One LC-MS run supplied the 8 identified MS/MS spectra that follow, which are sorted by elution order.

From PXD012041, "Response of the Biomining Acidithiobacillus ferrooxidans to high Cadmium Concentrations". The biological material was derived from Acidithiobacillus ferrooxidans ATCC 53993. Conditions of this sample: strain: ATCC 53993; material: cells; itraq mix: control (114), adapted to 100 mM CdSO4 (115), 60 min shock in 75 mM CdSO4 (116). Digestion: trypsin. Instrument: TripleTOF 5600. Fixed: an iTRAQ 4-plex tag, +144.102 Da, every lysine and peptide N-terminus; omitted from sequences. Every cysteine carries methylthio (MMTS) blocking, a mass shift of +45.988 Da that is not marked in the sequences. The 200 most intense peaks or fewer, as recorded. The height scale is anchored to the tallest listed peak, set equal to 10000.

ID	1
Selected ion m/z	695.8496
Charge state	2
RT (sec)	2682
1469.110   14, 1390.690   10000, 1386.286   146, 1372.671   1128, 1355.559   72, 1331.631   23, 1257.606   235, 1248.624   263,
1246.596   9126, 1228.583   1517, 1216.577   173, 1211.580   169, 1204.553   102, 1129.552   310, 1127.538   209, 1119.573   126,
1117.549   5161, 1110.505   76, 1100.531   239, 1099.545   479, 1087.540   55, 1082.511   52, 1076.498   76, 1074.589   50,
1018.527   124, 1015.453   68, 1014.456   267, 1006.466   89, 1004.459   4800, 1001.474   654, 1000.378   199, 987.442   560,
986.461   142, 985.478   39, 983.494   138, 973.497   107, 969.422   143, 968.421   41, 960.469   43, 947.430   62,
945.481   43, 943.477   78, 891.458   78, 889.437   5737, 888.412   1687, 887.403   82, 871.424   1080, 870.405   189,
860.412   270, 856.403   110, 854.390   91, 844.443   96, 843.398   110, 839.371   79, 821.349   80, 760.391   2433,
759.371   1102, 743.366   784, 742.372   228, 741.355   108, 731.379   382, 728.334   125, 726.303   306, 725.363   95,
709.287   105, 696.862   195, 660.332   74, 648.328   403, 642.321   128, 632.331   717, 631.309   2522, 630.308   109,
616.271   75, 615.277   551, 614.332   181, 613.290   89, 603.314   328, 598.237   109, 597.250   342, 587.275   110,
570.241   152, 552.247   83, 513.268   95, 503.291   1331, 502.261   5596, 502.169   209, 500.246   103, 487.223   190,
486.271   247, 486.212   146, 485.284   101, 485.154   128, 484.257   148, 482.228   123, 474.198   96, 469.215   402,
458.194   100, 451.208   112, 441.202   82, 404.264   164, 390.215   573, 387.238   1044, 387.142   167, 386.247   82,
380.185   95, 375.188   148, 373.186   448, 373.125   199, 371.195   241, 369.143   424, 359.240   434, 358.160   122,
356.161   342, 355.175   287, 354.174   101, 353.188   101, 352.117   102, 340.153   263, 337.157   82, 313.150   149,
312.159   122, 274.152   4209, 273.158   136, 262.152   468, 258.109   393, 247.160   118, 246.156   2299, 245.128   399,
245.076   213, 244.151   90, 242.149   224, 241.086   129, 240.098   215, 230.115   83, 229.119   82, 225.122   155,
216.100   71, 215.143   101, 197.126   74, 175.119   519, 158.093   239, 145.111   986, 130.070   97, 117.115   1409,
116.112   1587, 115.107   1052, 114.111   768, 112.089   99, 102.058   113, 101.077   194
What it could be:
1) EIDEQELQSR - 99%
Formula: C54[13C]3H95N16[15N]O23
Source protein: 5-methyltetrahydropteroyltriglutamate--homocysteine methyltransferase (metE, B5ELU7)
Location: 29-38
Precursor neutral mass: 1389.685 Da
Residues the ladder does not order: none
Fragment matches: 1390.690 = p; 889.437 = y(7); 502.261 = b(3); 1117.549 = y(9); 1004.459 = y(8); 274.152 = b(1); 631.309 = b(4); 760.391 = y(6); 246.156 = a(1); 888.412 = b(6); 116.112 = reporter ion; 117.115 = reporter ion; 503.291 = y(4); 759.371 = b(5); 871.424 = y(7)-H2O; 115.107 = reporter ion; 387.238 = b(2); 145.111 = tag ion; 743.366 = y(6)-NH3; 114.111 = reporter ion; 632.331 = y(5); 1001.474 = b(7); 390.215 = y(3); 987.442 = y(8)-NH3; 175.119 = y(1); 1099.545 = y(9)-H2O; 262.152 = y(2); 373.186 = y(3)-NH3; 359.240 = a(2); 245.128 = y(2)-NH3; 258.109 = internal EQ; 603.314 = a(4); 1129.552 = b(8); 860.412 = a(6); 340.153 = internal IDE-H2O; 486.271 = y(4)-NH3; 371.195 = internal QEL; 158.093 = y(1)-NH3; 1100.531 = y(9)-NH3; 742.372 = y(6)-H2O; 242.149 = internal LQ; 240.098 = internal EQ-H2O; 245.076 = internal DE; 870.405 = b(6)-H2O; 614.332 = y(5)-H2O; 1216.577 = b(9); 484.257 = b(3)-H2O; 986.461 = y(8)-H2O; 983.494 = b(7)-H2O; 358.160 = internal IDE; 247.160 = a(1) M+1; 741.355 = b(5)-H2O; 973.497 = a(7); 485.284 = y(4)-H2O; 613.290 = b(4)-H2O; 230.115 = internal EQ-CO; 229.119 = internal ID

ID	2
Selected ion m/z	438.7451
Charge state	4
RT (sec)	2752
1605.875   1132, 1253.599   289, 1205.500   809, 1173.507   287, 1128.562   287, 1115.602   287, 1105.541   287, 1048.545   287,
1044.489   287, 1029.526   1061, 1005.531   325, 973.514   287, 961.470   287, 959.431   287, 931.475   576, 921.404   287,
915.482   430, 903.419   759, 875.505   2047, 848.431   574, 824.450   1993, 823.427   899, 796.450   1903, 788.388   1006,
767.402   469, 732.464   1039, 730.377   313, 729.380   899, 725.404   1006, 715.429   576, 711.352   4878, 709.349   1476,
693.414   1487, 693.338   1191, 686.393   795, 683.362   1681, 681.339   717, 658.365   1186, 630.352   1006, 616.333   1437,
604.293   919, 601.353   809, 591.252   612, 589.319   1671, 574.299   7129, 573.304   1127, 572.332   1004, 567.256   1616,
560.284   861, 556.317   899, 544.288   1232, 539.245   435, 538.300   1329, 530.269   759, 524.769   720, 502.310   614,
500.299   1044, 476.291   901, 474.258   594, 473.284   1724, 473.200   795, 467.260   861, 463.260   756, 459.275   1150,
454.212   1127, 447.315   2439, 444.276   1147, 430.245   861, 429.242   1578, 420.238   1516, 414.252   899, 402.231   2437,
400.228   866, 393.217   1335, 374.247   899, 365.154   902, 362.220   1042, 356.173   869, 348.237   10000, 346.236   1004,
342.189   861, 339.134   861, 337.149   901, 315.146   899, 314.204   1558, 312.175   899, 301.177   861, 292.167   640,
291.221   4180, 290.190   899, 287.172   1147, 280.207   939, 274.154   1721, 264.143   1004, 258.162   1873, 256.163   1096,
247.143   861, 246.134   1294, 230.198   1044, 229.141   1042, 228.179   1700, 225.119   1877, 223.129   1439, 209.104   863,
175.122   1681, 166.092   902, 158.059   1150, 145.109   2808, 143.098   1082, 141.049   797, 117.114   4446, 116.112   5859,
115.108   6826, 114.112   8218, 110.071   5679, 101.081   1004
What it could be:
1) LSGGDHLHSGTVVGK - 90%
Formula: C70[13C]6H126N22[15N]2O23
Precursor neutral mass: 1750.951 Da
Residues the ladder does not order: L1-G4, H8-S9, T11-V12
Fragment matches: 348.237 = y(2); 114.112 = reporter ion; 574.299 = b(5); 115.108 = reporter ion; 116.112 = reporter ion; 110.071 = Imm-H; 711.352 = b(6); 117.114 = reporter ion; 291.221 = y(1); 145.109 = tag ion; 447.315 = y(3); 824.450 = b(7); 796.450 = a(7); 683.362 = a(6); 693.338 = b(6)-H2O; 459.275 = b(4); 230.198 = a(1); 374.247 = a(3); 524.769 = b(9)++; 1048.545 = b(9); 1105.541 = b(10)

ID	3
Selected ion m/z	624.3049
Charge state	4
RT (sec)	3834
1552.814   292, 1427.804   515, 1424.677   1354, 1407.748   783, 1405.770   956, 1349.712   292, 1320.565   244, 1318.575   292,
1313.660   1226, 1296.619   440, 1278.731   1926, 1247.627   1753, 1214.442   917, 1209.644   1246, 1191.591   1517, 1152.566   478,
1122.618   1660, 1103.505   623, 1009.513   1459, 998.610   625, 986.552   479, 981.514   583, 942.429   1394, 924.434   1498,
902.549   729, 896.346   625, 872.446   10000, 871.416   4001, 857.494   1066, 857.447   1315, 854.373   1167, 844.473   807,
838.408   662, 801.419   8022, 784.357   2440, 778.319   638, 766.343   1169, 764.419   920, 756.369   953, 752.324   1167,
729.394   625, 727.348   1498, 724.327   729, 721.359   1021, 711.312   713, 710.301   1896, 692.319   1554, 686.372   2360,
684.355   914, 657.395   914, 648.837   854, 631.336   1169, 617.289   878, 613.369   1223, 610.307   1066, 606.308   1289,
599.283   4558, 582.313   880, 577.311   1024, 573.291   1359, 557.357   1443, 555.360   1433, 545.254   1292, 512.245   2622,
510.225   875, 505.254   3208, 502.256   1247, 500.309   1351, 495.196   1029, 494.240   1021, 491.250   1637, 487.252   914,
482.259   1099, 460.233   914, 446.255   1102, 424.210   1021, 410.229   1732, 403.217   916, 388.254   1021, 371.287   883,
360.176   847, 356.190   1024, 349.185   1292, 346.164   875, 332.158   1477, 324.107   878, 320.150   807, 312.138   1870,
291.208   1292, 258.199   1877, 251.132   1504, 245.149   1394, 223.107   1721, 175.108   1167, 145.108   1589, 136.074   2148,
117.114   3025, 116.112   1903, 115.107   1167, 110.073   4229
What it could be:
1) LLEGEDAHLSSQQASGQSYSSR - 99%
Formula: C100[13C]3H164N31[15N]O40
Source protein: Keratin, type I cytoskeletal 16 (KRT16, P08779)
Location: 420-441
Precursor neutral mass: 2493.190 Da
Residues the ladder does not order: L2-E5, A14-S15, S20-R22
Fragment matches: 872.446 = b(7); 801.419 = b(6); 599.283 = y(5); 110.073 = Imm-H; 505.254 = b(8)++; 117.114 = reporter ion; 512.245 = y(4); 784.357 = y(7); 686.372 = b(5); 136.074 = Imm-Y; 116.112 = reporter ion; 710.301 = y(6)-NH3; 258.199 = b(1); 1122.618 = b(9); 1191.591 = b(10)-H2O; 727.348 = y(6); 924.434 = y(9)-H2O; 332.158 = y(3)-NH3; 1009.513 = b(8); 942.429 = y(9); 349.185 = y(3); 1209.644 = b(10); 766.343 = y(7)-H2O; 115.107 = reporter ion; 854.373 = y(8)-NH3; 494.240 = y(4)-H2O; 648.837 = b(11)++; 838.408 = y(16)-H2O++; 981.514 = a(8)

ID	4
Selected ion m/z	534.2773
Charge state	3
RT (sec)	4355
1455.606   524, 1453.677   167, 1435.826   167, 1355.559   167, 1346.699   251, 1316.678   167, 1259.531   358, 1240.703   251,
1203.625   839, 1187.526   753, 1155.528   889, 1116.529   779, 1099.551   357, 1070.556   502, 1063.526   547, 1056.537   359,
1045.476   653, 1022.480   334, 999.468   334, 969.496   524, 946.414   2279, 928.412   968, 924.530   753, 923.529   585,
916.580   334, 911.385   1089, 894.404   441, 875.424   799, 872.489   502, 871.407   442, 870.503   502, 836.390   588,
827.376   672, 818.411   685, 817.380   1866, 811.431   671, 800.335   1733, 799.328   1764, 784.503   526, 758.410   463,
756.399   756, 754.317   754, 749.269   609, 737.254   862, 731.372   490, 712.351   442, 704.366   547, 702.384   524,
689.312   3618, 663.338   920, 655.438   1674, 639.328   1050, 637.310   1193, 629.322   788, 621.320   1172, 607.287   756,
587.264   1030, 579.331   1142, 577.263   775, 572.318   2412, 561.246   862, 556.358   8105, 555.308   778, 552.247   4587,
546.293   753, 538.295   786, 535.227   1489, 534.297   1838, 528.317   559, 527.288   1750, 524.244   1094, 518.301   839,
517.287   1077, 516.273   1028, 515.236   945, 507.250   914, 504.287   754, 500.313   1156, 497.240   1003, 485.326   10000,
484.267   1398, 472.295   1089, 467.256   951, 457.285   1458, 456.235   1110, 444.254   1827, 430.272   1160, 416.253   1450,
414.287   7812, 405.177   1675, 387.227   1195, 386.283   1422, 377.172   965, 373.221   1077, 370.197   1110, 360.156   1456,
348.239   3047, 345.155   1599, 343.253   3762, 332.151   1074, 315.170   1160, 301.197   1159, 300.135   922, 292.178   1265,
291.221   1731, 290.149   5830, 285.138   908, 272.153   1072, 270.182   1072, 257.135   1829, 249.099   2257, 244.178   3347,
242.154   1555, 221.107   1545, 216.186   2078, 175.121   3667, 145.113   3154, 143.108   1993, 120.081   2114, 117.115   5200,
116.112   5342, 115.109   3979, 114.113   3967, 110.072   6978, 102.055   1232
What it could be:
1) VVAAAVEQHFDDR - 99%
Formula: C67[13C]3H109N20[15N]O22
Source protein: Proline--tRNA ligase (proS, B5EKH7)
Location: 448-460
Precursor neutral mass: 1599.810 Da
Residues the ladder does not order: none
Fragment matches: 485.326 = b(4); 556.358 = b(5); 414.287 = b(3); 110.072 = Imm-H; 290.149 = y(2); 116.112 = reporter ion; 117.115 = reporter ion; 552.247 = y(4); 115.109 = reporter ion; 114.113 = reporter ion; 343.253 = b(2); 175.121 = y(1); 689.312 = y(5); 244.178 = b(1); 145.113 = tag ion; 946.414 = y(7); 120.081 = Imm-F; 216.186 = a(1); 817.380 = y(6); 405.177 = y(3); 655.438 = b(6); 345.155 = y(5)++; 242.154 = internal VAA; 386.283 = a(3); 102.055 = Imm-E; 928.412 = y(7)-H2O; 285.138 = internal HF; 1116.529 = y(9); 1187.526 = y(10); 1045.476 = y(8)

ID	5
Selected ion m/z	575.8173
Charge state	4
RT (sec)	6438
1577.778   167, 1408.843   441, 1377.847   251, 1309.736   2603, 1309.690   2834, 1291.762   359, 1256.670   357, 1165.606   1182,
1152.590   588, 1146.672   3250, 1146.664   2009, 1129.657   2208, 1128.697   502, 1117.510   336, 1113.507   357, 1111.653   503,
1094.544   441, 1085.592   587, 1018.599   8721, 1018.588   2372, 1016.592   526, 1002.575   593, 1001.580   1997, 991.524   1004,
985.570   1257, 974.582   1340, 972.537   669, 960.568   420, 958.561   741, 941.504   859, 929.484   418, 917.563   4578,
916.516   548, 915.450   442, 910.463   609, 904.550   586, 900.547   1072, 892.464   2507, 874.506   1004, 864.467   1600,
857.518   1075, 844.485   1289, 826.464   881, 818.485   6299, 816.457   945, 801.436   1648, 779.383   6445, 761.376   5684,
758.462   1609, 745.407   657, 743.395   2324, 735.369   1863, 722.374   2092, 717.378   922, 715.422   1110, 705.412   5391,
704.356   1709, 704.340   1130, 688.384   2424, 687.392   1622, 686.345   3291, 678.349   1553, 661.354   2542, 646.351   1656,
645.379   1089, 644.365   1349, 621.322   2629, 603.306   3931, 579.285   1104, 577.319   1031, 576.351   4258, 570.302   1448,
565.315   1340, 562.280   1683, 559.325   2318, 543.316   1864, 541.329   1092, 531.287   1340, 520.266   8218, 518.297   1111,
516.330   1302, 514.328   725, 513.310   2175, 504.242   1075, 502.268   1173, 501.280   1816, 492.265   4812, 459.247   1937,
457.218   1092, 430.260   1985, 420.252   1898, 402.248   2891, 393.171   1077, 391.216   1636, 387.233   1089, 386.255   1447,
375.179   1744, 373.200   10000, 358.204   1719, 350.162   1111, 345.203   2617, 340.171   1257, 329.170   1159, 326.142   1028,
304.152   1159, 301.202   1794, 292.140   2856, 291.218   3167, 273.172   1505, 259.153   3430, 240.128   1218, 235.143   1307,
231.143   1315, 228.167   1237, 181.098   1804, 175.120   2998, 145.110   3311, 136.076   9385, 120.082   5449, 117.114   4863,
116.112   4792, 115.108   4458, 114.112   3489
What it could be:
1) NNFTTGLVYQTVIEKER - 99%
Formula: C97[13C]6H166N26[15N]2O31
Source protein: CTP synthase (pyrG, B5EPM5)
Location: 87-103
Precursor neutral mass: 2299.240 Da
Residues the ladder does not order: E14-E16
Fragment matches: 373.200 = b(2); 136.076 = Imm-Y; 1018.599 = y(7); 520.266 = b(3); 779.383 = b(6); 818.485 = y(5); 761.376 = b(6)-H2O; 120.082 = Imm-F; 705.412 = y(4); 117.114 = reporter ion; 492.265 = a(3); 116.112 = reporter ion; 917.563 = y(6); 115.108 = reporter ion; 603.306 = b(4)-H2O; 114.112 = reporter ion; 259.153 = b(1); 145.110 = tag ion; 175.120 = y(1); 402.248 = internal EK; 621.322 = b(4); 345.203 = a(2); 1309.736 = y(9); 892.464 = b(7); 688.384 = y(4)-NH3; 559.325 = y(3)-NH3; 1129.657 = y(8)-NH3; 722.374 = b(5); 1146.664 = y(8); 1001.580 = y(7)-NH3; 704.356 = b(5)-H2O; 646.351 = y(9)-H2O++; 687.392 = y(4)-H2O; 565.315 = y(8)-NH3++; 900.547 = y(6)-NH3; 991.524 = b(8); 1002.575 = y(7)-NH3 M+1

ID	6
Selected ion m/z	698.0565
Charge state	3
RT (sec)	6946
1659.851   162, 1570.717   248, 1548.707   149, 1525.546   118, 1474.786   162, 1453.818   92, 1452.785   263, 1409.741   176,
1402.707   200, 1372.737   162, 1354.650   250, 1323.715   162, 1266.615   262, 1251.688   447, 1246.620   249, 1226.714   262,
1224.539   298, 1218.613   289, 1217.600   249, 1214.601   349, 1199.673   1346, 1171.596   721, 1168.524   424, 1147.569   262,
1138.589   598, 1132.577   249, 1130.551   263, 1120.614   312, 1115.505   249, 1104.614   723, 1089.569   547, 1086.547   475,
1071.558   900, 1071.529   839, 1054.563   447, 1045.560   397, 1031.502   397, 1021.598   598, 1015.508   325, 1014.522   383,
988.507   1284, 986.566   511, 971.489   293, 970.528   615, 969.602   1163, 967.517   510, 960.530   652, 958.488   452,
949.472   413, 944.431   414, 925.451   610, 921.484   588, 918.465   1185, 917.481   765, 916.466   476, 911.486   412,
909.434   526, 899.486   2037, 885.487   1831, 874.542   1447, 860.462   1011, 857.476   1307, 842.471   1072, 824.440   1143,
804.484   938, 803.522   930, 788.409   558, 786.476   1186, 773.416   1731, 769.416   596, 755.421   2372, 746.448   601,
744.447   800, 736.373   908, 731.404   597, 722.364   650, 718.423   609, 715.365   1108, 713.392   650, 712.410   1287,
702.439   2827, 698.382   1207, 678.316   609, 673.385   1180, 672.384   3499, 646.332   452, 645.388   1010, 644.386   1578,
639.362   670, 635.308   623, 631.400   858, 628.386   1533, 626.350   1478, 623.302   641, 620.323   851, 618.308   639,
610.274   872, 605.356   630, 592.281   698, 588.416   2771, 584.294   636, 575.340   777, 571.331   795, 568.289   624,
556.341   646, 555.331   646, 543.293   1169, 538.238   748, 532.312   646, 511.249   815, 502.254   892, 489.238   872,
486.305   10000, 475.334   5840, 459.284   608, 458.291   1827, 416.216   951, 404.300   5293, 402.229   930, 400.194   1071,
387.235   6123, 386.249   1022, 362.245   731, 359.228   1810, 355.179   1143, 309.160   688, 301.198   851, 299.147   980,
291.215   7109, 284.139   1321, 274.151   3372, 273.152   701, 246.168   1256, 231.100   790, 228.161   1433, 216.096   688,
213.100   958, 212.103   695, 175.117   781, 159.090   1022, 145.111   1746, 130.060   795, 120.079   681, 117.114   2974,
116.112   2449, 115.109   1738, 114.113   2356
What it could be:
1) EIVWTSGATEATNLALK - 99%
Formula: C88[13C]6H154N22[15N]2O29
Source protein: Cysteine desulfurase IscS (iscS, A0A2W1KIH7)
Location: 84-100
Precursor neutral mass: 2091.148 Da
Residues the ladder does not order: T5-S6, T12-N13
Fragment matches: 486.305 = b(3); 291.215 = y(1); 387.235 = b(2); 475.334 = y(3); 404.300 = y(2); 672.384 = b(4); 274.151 = b(1); 117.114 = reporter ion; 588.416 = y(4); 116.112 = reporter ion; 755.421 = b(5)-H2O; 114.113 = reporter ion; 899.486 = b(7)-H2O; 145.111 = tag ion; 115.109 = reporter ion; 644.386 = a(4); 874.542 = y(7); 988.507 = b(8); 786.476 = y(6)-NH3; 673.385 = b(4) M+1; 159.090 = Imm-W; 860.462 = b(6); 645.388 = a(4) M+1; 803.522 = y(6); 1071.558 = b(9)-H2O; 917.481 = b(7); 216.096 = internal TN; 960.530 = a(8); 1089.569 = b(9); 986.566 = y(8)-NH3; 1218.613 = b(10)

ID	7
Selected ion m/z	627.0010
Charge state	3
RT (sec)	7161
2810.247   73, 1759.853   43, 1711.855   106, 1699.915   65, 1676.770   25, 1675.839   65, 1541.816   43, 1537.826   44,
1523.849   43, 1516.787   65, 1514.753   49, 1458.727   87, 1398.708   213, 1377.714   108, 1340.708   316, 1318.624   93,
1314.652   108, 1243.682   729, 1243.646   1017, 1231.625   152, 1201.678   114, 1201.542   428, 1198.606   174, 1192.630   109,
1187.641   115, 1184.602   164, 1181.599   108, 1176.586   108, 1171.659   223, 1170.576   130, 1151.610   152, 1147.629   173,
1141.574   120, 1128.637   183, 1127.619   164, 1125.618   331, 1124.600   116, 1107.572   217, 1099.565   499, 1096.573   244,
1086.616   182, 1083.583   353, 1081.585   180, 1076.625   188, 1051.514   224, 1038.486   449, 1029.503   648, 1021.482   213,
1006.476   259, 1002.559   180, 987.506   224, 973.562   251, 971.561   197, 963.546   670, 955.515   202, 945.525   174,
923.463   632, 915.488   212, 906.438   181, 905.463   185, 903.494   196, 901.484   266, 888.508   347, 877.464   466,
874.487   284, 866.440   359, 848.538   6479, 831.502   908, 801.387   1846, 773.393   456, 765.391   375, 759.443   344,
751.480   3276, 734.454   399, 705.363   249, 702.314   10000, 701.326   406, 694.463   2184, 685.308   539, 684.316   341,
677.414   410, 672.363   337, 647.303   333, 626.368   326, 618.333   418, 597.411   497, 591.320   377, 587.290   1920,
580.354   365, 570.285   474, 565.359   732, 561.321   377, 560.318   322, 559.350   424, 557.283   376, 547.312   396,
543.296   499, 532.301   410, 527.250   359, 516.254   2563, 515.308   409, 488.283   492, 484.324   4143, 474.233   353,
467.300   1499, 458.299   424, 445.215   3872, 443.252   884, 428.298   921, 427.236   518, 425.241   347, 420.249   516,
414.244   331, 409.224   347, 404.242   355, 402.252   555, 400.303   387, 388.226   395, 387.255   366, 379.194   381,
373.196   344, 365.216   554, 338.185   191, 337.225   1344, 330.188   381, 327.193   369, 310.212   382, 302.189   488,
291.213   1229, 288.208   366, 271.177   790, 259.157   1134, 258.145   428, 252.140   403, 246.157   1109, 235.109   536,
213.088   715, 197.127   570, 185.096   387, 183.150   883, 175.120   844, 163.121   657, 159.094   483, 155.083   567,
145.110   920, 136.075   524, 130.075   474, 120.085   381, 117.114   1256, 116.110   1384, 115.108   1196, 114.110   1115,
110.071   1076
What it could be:
1) LGIHLYDGTGSFLDAR - 90%
Formula: C82[13C]3H131N22[15N]O25
Source protein: Dihydrolipoyl dehydrogenase (DN052_02205, A0A2W1KHK0)
Location: 106-121
Precursor neutral mass: 1877.981 Da
Residues the ladder does not order: L1-I3, G10-D14
Fragment matches: 116.110 = reporter ion; 117.114 = reporter ion; 115.108 = reporter ion; 114.110 = reporter ion; 246.157 = y(2); 110.071 = Imm-H; 428.298 = b(3); 145.110 = tag ion; 175.120 = y(1); 565.359 = b(4); 923.463 = y(9); 136.075 = Imm-Y; 1038.486 = y(10); 1201.542 = y(11); 400.303 = a(3); 765.391 = y(7); 866.440 = y(8); 905.463 = y(9)-H2O; 906.438 = y(9)-NH3; 1314.652 = y(12)

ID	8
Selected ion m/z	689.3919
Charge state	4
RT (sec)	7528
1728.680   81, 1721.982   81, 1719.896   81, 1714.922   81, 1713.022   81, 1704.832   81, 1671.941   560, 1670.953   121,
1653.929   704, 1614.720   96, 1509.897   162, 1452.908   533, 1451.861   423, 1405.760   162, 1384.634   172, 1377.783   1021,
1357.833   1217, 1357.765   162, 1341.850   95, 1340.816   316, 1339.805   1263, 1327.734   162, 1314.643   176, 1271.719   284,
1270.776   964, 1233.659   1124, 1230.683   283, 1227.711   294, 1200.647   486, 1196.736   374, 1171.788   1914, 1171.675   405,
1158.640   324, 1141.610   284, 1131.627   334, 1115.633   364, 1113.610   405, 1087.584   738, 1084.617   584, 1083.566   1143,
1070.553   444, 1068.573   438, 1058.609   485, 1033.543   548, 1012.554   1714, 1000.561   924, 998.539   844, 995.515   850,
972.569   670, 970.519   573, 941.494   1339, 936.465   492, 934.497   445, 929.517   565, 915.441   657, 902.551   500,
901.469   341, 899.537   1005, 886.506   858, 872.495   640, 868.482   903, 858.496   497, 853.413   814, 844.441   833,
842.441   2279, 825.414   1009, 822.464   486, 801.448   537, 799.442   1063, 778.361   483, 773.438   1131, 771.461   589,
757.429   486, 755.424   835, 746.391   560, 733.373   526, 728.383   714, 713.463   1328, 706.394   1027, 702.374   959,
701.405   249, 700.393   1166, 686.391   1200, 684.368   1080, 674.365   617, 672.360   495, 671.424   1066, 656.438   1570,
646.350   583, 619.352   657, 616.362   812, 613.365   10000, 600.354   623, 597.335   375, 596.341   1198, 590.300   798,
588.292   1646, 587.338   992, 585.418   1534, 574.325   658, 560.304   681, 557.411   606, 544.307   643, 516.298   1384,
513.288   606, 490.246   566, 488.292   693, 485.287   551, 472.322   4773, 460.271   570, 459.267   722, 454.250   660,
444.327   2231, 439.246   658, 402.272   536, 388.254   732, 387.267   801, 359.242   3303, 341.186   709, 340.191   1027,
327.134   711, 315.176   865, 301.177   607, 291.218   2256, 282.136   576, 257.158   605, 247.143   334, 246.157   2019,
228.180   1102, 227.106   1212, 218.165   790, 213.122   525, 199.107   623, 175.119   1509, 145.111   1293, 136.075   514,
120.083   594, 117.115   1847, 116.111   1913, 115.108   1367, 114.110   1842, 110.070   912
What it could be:
1) TLLLAGADKVSINSAAVNDPELVR - 99%
Formula: C115[13C]6H208N32[15N]2O38
Source protein: Imidazole glycerol phosphate synthase subunit HisF (hisF, B5EQF2)
Location: 91-114
Precursor neutral mass: 2753.538 Da
Residues the ladder does not order: A7-D8, K9-V10, I12-S14, P20-E21, L22-V23
Fragment matches: 613.365 = y(5); 472.322 = b(3); 359.242 = b(2); 842.441 = y(7); 444.327 = a(3); 246.157 = b(1); 116.111 = reporter ion; 117.115 = reporter ion; 114.110 = reporter ion; 1012.554 = y(9); 656.438 = b(5); 585.418 = b(4); 175.119 = y(1); 115.108 = reporter ion; 941.494 = y(8); 713.463 = b(6); 145.111 = tag ion; 1339.805 = b(11)-H2O; 1357.833 = b(11); 596.341 = y(5)-NH3; 1083.566 = y(10); 799.442 = y(22)+++; 1377.783 = p++; 825.414 = y(7)-NH3; 899.537 = b(8); 1270.776 = b(10); 995.515 = y(9)-NH3; 387.267 = y(3); 218.165 = a(1); 459.267 = internal ADK; 728.383 = y(6); 619.352 = y(16)+++; 557.411 = a(4); 257.158 = y(2)-NH3; 1452.908 = b(12)-H2O; 1340.816 = b(11)-H2O M+1